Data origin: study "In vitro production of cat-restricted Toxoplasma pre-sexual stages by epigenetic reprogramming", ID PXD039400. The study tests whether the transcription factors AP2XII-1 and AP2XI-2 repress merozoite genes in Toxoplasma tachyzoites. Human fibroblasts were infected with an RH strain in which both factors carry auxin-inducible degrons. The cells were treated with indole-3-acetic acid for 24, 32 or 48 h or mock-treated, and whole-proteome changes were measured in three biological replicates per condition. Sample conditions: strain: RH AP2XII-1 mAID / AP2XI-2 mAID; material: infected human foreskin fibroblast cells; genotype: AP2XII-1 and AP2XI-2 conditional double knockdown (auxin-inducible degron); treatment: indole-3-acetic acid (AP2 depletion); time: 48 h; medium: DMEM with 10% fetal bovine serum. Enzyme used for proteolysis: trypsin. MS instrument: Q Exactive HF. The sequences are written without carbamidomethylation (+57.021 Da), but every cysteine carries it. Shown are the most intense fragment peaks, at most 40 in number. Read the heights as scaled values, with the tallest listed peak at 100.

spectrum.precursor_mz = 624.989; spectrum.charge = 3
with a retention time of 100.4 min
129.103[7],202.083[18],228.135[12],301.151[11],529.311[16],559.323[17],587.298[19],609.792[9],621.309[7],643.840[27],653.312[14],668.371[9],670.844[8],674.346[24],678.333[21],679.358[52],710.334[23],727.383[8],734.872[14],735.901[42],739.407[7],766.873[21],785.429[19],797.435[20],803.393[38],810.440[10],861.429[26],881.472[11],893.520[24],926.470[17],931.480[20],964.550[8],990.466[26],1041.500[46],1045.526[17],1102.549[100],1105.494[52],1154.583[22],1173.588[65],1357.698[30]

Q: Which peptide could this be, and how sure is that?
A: GVALLNSLDEGM[+15.9949]QPEKR (0.99)

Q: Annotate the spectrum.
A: y9 (1105.494) | y9-CH4SO (1041.500) | y7 (861.429) | y8 (990.466) | y12 2+ (710.334) | y10-CH4SO (1154.583) | y12-CH4SO 2+ (678.333) | y13 2+ (766.873) | y8-CH4SO (926.470) | y4 (529.311) | y13-CH4SO 2+ (734.872) | y11 2+ (653.312) | b3 (228.135) | y10 2+ (609.792) | y11-CH4SO 2+ (621.309) | a2 (129.103)
Apparently also in the isolation window: SNVVIALAGNKEDLAAER, charge 3, m/z 624.01; its peaks: b2 (202.083) | b3 (301.151) | y5 (559.323) | y6 (674.346) | y7 (803.393) | y9 (1045.526) | y10 (1102.549) | y11 (1173.588)